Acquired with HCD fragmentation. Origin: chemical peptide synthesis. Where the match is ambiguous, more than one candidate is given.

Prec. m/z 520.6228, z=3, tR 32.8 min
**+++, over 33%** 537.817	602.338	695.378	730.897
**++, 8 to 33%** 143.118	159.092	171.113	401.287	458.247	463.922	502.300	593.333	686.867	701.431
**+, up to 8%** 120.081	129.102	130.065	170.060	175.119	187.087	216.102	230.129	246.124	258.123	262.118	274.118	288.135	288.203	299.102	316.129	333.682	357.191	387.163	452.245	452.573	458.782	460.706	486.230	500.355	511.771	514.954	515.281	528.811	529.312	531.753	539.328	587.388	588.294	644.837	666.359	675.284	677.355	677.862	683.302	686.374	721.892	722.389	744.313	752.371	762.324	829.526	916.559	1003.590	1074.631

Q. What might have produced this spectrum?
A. VAWEASSKNSVLLR (confidence 99%)

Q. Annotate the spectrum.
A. 175.12 is y1; 288.20 is y2; 401.29 is y3; 500.36 is y4; 587.39 is y5; 701.43 is y6; 829.53 is y7; 916.56 is y8; 458.78 is y8²⁺; 1003.59 is y9; 502.30 is y9²⁺; 1074.63 is y10; 537.82 is y10²⁺; 602.34 is y11²⁺; 695.38 is y12²⁺; 463.92 is y12³⁺; 730.90 is y13²⁺; 171.11 is b2; 357.19 is b3; 486.23 is b4; 528.81 is y10-H2O²⁺; 593.33 is y11-H2O²⁺; 686.37 is y12-H2O²⁺; 686.87 is y12-NH3²⁺; 721.89 is y13-H2O²⁺; 722.39 is y13-NH3²⁺; 143.12 is a2; 230.13 is AW-CO internal; 258.12 is AW internal; 288.14 is WE-CO internal; 316.13 is WE internal; 387.16 is AWE internal; 159.09 is immonium W; 529.31 is y10-H2O²⁺ isotope